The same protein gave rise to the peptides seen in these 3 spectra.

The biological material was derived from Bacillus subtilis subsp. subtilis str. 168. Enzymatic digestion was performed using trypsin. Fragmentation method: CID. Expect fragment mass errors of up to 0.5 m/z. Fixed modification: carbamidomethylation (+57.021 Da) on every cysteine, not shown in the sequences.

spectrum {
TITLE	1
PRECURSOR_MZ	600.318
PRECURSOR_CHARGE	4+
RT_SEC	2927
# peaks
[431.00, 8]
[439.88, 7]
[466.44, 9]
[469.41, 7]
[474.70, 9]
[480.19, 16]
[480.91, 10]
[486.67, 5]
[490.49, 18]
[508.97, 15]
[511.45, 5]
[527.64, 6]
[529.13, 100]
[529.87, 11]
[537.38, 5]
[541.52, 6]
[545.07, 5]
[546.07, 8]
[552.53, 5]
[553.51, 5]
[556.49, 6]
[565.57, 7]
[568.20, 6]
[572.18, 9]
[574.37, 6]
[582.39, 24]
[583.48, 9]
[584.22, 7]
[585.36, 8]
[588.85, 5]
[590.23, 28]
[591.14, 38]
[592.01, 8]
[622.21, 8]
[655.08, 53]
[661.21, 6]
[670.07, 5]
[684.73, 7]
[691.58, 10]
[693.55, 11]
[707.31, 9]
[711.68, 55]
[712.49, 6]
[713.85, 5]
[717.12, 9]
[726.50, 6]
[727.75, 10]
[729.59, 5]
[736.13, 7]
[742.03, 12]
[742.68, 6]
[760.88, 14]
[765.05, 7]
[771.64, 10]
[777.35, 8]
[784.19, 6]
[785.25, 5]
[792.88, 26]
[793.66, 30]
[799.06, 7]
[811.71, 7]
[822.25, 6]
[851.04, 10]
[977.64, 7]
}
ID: SSFREGLTVLEYFISTHGARK
Match probability: 99%
Alternative assignments: none
Peak identities:
568.20	y5
508.97	y9 2+
655.08	y11 2+ +EY
711.68	y12 2+ +L
474.70	y12 3+
760.88	y13 2+ +V
777.35	b7
977.64	b9 +TV
546.07	b10 2+ +L
590.23	y10 2+ or b5-NH3

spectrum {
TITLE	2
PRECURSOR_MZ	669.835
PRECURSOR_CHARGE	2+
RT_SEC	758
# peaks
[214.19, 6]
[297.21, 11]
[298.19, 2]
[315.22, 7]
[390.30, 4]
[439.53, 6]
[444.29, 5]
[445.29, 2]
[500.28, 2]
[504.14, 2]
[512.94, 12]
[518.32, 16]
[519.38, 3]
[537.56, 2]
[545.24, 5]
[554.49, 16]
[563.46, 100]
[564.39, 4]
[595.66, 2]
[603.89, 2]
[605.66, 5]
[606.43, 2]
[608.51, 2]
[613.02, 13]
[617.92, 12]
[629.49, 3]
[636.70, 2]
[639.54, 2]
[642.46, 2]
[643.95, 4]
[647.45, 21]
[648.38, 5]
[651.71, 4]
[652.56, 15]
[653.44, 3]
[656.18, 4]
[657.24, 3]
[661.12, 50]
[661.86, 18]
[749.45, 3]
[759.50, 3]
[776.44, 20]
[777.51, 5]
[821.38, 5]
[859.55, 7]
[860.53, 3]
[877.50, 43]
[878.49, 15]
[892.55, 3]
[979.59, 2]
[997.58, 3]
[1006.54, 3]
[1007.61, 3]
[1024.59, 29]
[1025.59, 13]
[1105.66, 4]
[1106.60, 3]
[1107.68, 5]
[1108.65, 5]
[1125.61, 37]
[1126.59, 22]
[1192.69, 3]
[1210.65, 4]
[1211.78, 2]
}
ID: NVTFTEEQRSK
Match probability: 99%
Alternative assignments: none
Peak identities:
390.30	y3 +RSK
518.32	y4 +Q
647.45	y5 +E
776.44	y6 +E
877.50	y7 +T
1024.59	y8 +F
512.94	y8 2+
1125.61	y9 +T
613.02	y10 2+ +V
214.19	b2 +NV
315.22	b3 +T
821.38	b7
1105.66	b9 +QR
1192.69	b10 +S
629.49	y5-H2O
759.50	y6-NH3
859.55	y7-H2O
1006.54	y8-H2O
1107.68	y9-H2O
554.49	y9-H2O 2+
297.21	b3-H2O
444.29	b4-H2O
545.24	b5-H2O
563.46	y9 2+ or b5
661.12	prec-H2O 2+
519.38	y4 M+1
648.38	y5 M+1
777.51	y6 M+1
878.49	y7 M+1
1025.59	y8 M+1
1106.60	b9 M+1
1126.59	y9 M+1

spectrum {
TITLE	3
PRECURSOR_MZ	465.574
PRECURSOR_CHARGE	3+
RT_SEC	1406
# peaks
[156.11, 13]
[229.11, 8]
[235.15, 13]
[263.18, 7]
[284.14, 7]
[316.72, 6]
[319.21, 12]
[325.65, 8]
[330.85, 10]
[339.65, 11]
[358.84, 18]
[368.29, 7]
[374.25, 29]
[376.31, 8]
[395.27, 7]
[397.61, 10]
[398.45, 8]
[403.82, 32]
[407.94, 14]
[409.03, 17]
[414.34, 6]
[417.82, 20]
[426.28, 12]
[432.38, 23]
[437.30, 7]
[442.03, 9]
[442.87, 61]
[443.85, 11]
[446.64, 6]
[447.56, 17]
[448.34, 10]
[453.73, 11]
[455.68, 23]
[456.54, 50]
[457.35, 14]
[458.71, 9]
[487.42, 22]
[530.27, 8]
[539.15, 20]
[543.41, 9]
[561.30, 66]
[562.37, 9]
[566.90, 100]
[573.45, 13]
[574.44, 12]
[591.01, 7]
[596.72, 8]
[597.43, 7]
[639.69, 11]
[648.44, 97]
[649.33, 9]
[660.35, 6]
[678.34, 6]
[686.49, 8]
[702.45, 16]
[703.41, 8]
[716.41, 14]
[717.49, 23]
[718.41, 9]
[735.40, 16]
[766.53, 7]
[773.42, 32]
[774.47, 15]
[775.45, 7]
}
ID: VYRMQGVEIGDK
Match probability: 99%
Alternative assignments: none
Peak identities:
319.21	y3 +GDK
432.38	y4 +I
561.30	y5 +E
330.85	y6 2+ +V
717.49	y7 +G
566.90	y10 2+ +RMQ
648.44	y11 2+ +Y
263.18	b2 +VY
678.34	b5 +RMQ
735.40	b6 +G
368.29	b6 2+
417.82	b7 2+ +V
539.15	b9 2+ +EI
235.15	a2
562.37	y5 M+1
718.41	y7 M+1

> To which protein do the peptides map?
DNA-directed RNA polymerase subunit beta' (rpoC, P37871).

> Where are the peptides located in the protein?
NVTFTEEQRSK (546-556), SSFREGLTVLEYFISTHGARK (765-785), VYRMQGVEIGDK (1054-1065).

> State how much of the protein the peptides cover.
covered=44; length=1199 residues; coverage=4%